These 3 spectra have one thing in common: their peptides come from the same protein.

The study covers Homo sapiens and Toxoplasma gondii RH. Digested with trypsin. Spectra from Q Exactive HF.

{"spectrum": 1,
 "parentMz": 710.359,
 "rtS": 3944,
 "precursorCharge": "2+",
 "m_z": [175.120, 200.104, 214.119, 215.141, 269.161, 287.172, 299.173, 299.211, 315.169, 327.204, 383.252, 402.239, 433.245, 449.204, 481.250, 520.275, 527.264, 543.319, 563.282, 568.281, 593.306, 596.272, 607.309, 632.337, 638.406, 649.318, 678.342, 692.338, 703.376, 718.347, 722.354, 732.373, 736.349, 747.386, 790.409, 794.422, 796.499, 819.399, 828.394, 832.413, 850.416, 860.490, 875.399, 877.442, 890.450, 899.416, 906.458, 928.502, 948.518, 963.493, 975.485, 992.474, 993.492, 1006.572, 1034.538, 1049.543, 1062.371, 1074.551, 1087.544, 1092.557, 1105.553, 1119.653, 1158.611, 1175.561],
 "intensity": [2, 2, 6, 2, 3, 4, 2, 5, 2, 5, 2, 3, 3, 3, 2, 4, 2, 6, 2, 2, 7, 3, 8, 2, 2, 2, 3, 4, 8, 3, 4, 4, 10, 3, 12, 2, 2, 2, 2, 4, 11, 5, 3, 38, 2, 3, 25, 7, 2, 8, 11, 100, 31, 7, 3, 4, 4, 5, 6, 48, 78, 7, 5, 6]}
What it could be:
#1 GSGILDSSAQEISR (99%)
Annotation: 175.12 y_1; 632.34 y_5; 703.38 y_6; 790.41 y_7; 877.44 y_8; 992.47 y_9; 1105.55 y_10; 315.17 b_4; 1087.54 y_10-H2O; 899.42 b_10-NH3; 287.17 a_4; 200.10 int. AQ
Looks chimeric with: ELSC(+57.02)PVC(+57.02)GLPSAK (2+), giving 402.24 y_4; 732.37 y_7; 928.50 y_9; 1175.56 y_11

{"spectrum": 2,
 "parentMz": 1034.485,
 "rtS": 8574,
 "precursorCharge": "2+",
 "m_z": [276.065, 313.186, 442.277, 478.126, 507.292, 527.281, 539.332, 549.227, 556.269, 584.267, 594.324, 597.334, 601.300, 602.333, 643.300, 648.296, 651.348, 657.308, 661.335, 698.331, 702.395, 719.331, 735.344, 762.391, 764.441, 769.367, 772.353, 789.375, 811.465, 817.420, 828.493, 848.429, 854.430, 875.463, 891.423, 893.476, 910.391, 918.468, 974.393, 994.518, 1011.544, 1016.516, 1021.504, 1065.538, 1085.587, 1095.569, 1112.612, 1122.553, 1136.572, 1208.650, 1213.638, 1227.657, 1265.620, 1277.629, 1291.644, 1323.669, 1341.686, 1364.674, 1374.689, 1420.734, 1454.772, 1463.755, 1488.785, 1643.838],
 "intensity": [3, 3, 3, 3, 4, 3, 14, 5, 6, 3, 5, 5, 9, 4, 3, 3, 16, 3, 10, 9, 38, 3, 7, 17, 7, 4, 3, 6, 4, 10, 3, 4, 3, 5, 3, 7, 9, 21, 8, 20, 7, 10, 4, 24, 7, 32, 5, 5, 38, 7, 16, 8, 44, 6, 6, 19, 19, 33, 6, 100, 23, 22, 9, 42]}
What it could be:
#1 AVDC(+57.02)SDPDLTTELGSGGVFK (99%)
Annotation: 507.29 y_5; 594.32 y_6; 651.35 y_7; 893.48 y_9; 994.52 y_10; 1095.57 y_11; 1208.65 y_12; 1323.67 y_13; 1420.73 y_14; 875.46 y_9-H2O; 478.13 int. DC(+57.02)SD; 657.31 int. PDLTTE

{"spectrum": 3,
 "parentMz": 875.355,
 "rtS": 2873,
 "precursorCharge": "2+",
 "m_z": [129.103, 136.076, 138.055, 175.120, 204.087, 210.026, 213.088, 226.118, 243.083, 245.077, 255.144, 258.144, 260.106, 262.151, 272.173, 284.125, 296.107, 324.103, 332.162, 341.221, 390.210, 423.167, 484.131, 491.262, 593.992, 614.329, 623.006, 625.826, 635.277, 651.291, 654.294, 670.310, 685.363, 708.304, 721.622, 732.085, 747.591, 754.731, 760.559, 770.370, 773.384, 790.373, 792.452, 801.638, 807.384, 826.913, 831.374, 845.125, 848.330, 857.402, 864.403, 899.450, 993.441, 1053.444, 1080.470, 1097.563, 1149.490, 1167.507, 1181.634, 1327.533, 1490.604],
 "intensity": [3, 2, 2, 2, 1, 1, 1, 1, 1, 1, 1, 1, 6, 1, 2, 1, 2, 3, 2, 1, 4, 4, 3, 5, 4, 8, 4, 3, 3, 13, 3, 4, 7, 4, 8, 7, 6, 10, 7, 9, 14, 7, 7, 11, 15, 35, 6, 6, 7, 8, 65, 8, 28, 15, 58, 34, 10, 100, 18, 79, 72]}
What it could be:
#1 VC(+57.02)YC(+57.02)SSEGGVC(+57.02)TGASR (99%)
Annotation: 175.12 y_1; 262.15 y_2; 390.21 y_4; 491.26 y_5; 651.29 y_6; 807.38 y_8; 864.40 y_9; 993.44 y_10; 1080.47 y_11; 1167.51 y_12; 1327.53 y_13; 1490.60 y_14; 260.11 b_2; 423.17 b_3; 1149.49 y_12-H2O; 296.11 int. C(+57.02)Y-CO; 324.10 int. C(+57.02)Y; 484.13 int. C(+57.02)YC(+57.02); 136.08 Imm-Y

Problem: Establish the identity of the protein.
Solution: Cysteine repeat modular protein B (TGRH88_015880, A0A7J6KC99, Toxoplasma gondii).